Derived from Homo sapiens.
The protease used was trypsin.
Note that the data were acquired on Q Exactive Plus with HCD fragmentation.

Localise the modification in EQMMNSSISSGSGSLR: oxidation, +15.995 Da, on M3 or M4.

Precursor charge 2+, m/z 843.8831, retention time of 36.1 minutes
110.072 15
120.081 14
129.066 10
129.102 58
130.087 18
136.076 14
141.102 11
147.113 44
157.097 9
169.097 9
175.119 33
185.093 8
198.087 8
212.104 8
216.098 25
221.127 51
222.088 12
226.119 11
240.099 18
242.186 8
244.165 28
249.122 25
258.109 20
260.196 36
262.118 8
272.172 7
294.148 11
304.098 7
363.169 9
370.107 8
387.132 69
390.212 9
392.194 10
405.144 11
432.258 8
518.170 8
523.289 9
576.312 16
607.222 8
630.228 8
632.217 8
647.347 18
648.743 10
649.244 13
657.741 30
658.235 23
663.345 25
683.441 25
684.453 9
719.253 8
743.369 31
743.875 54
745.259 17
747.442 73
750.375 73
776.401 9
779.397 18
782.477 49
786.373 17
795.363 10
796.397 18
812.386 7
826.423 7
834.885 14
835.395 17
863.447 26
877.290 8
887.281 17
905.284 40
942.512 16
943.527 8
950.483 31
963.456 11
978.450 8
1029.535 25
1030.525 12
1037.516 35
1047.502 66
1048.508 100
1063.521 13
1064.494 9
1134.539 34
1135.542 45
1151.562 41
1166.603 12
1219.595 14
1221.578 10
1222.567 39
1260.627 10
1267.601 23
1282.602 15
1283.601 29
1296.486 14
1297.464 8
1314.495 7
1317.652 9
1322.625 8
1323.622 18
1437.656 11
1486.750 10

The signal assigned to b3 at 405.144 and y13 at 1282.602 is compatible with M3 and not with M4. The site is M3: EQM(+15.99)MNSSISSGSGSLR.

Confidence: 90%
Ions assigned:
| m/z | ion |
|---|---|
| 175.119 | y1 |
| 432.258 | y4 |
| 576.312 | y6 |
| 663.345 | y7 |
| 750.375 | y8 |
| 863.447 | y9 |
| 950.483 | y10 |
| 1037.516 | y11 |
| 1151.562 | y12 |
| 1282.602 | y13 |
| 258.109 | b2 |
| 405.144 | b3 |
| 1134.539 | y12-NH3 |
| 240.099 | b2-H2O |
| 387.132 | b3-H2O |
| 518.170 | b4-H2O |
| 632.217 | b5-H2O |
| 719.253 | b6-H2O |
| 834.885 | precursor-H2O++ |
| 1135.542 | y12-NH3 isotope |